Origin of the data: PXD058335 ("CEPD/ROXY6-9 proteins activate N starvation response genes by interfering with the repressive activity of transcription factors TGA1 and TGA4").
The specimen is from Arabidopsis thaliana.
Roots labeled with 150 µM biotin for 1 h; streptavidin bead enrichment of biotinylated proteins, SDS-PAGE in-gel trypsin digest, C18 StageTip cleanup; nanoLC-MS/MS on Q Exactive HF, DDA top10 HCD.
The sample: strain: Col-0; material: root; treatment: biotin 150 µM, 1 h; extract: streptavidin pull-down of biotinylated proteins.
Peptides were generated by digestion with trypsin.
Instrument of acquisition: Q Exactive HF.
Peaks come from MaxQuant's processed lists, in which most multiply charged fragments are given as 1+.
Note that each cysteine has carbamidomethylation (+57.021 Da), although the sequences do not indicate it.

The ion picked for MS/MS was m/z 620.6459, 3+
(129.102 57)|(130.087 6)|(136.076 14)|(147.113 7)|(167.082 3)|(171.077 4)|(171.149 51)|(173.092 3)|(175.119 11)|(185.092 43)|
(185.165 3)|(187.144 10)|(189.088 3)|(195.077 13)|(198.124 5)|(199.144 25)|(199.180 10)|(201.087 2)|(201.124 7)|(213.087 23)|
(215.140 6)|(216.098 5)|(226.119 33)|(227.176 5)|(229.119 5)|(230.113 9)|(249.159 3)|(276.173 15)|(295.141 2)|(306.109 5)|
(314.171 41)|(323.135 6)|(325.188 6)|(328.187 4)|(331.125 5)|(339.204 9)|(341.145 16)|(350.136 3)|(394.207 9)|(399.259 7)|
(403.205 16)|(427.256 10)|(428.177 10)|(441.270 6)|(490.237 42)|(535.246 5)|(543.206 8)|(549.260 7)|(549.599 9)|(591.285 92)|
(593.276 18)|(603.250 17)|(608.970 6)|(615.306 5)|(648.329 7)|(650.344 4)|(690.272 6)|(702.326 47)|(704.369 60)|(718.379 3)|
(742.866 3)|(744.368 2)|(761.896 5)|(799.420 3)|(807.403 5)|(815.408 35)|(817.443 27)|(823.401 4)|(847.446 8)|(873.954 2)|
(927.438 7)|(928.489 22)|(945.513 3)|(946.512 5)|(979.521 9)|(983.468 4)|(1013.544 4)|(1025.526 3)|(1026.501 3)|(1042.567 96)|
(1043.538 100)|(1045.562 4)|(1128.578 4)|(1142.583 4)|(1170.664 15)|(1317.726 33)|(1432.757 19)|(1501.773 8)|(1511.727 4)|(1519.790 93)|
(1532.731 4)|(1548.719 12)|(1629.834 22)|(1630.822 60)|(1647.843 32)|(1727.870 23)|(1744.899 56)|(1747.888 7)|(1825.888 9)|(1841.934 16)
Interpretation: DPQSDFKPQILTSGGNR, secure, 99%
Formula: C79H126N24O28
Monoisotopic mass: 1858.9173 Da
Observed mass: 1858.916 Da
Residues whose order the peaks leave open: Q9-I10, G14-N16
Peak identities:
- y1, 175.119
- y4, 403.205
- y5, 490.237
- y6, 591.285
- y7, 704.369
- y9, 945.513
- y10, 1042.567
- y11, 1170.664
- y12, 1317.726
- y13, 1432.757
- y14, 1519.790
- y15, 1647.843
- y16, 1744.899
- b2, 213.087
- b3, 341.145
- b4, 428.177
- b5, 543.206
- b6, 690.272
- y9-NH3, 928.489
- y14-H2O, 1501.773
- y15-H2O, 1629.834
- y15-NH3, 1630.822
- y16-NH3, 1727.870
- b2-H2O, 195.077
- b3-H2O, 323.135
- a2, 185.092
- int(TS-H2O), 171.077
- int(LT-CO), 187.144
- int(TS), 189.088
- int(PQ-CO), 198.124
- int(IL-CO), 199.180
- int(LT), 215.140
- int(QS), 216.098
- int(PQ), 226.119
- int(IL), 227.176
- int(FK), 276.173
- int(QSD), 331.125
- int(PQI), 339.204
- int(SDF), 350.136